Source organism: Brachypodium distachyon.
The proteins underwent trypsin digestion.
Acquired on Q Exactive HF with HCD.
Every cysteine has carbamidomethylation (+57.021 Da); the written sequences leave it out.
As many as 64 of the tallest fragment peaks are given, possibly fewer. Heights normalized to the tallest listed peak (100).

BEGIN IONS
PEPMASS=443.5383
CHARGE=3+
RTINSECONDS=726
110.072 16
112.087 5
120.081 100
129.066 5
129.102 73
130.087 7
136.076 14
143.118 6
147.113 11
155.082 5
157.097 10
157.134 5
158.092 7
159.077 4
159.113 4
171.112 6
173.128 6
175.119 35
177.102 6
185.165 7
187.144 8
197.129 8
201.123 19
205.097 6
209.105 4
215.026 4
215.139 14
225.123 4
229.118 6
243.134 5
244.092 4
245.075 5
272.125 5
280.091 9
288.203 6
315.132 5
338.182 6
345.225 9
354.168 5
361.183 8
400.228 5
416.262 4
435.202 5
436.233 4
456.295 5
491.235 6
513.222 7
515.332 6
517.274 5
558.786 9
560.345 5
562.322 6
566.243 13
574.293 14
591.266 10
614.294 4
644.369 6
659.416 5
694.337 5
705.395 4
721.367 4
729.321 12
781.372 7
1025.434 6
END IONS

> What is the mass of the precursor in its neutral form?
It is 1327.593 Da, since (m/z − 1.00728) × 3 gives that value.

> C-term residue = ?
Arginine (R).

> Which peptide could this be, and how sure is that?
FGVDESKMMER
Conf.: secure

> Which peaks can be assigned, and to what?
* 175.119 = y1
* 435.202 = y3
* 566.243 = y4
* 694.337 = y5
* 781.372 = y6
* 591.266 = y10^2
* 205.097 = b2
* 1025.434 = b9
* 513.222 = b9^2
* 158.092 = y1-NH3
* 177.102 = a2
* 272.125 = int(GVD)
* 112.087 = immonium R-NH3
* 120.081 = immonium F

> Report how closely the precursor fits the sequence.
The computed m/z is 443.5373; the error is therefore +2.3 ppm.

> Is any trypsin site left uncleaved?
1 missed: after K7.

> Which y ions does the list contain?
y1, y3, y4, y5, y6 and y10.

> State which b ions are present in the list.
b2 and b9.